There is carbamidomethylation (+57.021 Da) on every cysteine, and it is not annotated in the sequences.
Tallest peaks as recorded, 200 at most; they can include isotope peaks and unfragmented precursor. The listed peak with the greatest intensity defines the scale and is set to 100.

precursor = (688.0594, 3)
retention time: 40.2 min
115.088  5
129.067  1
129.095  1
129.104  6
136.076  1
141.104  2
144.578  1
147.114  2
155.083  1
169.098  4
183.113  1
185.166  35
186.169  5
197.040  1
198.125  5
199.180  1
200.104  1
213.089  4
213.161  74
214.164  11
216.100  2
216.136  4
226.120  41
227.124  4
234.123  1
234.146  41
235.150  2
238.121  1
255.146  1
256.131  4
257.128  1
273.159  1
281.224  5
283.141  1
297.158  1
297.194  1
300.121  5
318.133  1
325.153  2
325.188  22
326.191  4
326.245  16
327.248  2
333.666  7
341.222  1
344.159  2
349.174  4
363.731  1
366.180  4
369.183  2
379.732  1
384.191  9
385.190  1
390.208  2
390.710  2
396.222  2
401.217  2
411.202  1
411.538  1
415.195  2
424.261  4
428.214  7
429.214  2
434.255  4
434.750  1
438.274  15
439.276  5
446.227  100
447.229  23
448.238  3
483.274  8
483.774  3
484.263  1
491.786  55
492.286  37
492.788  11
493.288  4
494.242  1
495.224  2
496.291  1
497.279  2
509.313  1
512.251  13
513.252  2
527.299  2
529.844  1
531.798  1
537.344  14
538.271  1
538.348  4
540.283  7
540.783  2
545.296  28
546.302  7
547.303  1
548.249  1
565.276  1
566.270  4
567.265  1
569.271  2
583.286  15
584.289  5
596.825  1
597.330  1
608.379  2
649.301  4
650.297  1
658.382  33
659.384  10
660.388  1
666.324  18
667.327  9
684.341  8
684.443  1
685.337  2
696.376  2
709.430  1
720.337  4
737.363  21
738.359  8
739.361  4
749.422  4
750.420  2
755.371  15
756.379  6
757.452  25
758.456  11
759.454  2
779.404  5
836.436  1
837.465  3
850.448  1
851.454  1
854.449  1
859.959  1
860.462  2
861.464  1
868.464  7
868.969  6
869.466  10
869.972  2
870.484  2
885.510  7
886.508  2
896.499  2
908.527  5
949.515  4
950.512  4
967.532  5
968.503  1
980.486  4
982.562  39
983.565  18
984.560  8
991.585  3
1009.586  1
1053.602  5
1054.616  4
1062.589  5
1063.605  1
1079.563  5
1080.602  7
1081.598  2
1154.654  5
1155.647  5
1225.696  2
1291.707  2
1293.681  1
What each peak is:
y1	147.114
y2	234.146
y3	349.174
y4	446.227
y5	545.296
y6	658.382
y7	757.452
y8	885.510
y9	982.562
y9++	491.786
y10	1053.602
y10++	527.299
y11	1154.654
y12	1225.696
b2	213.161
b3	326.245
b7	709.430
b9	908.527
b11	1080.602
y1-H2O	129.104
y2-H2O	216.136
y4-H2O	428.214
y8-H2O++	434.255
y8-NH3++	434.750
y9-NH3++	483.274
y17-H2O++	859.959
y17-NH3++	860.462
a2	185.166
PA-CO internal	141.104
PA internal	169.098
PQ-CO internal	198.125
QA internal	200.104
PD internal	213.089
SQ internal	216.100
PQ internal	226.120
PAS-H2O internal	238.121
PAS internal	256.131
QQ internal	257.128
APQ internal	297.158
PDS internal	300.121
PQV internal	325.188
QVI internal	341.222
SQQ internal	344.159
PASQ internal	384.191
ASQQ internal	415.195
QQAT internal	429.214
PQVI internal	438.274
PASQQ internal	512.251
PQVIV internal	537.344
PASQQA internal	583.286
a2 13C	186.169
b2 13C	214.164
PQ internal 13C	227.124
y2 13C	235.150
PQV internal 13C	326.191
b3 13C	327.248
PASQ internal 13C	385.190
PQVI internal 13C	439.276
y4 13C	447.229
y9-NH3++ 13C	483.774
y9++ 13C	492.286
y9++ 13C2	492.788
y9++ 13C3	493.288
PASQQ internal 13C	513.252
PQVIV internal 13C	538.348
y5 13C	546.302
y5 13C2	547.303
PASQQA internal 13C	584.289
y6 13C	659.384
y6 13C2	660.388
y7 13C	758.456
y7 13C2	759.454
y8 13C	886.508
y9 13C	983.565
y9 13C2	984.560
b11 13C	1081.598
y11 13C	1155.647
Top hit: VLIPASQQATAPQVIVPDSK [99%]
Molecular formula: C92H156N24O29
Theoretical neutral mass: 2061.1470 Da
Mass error: +4.5 ppm
Source protein: Transcription initiation factor IIA subunit 1 (GTF2A1, P52655)
Location: 105-124
Taxon: Homo sapiens
Precursor neutral mass: 2061.156 Da

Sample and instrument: This one is from Homo sapiens. Peptide fragmentation: HCD.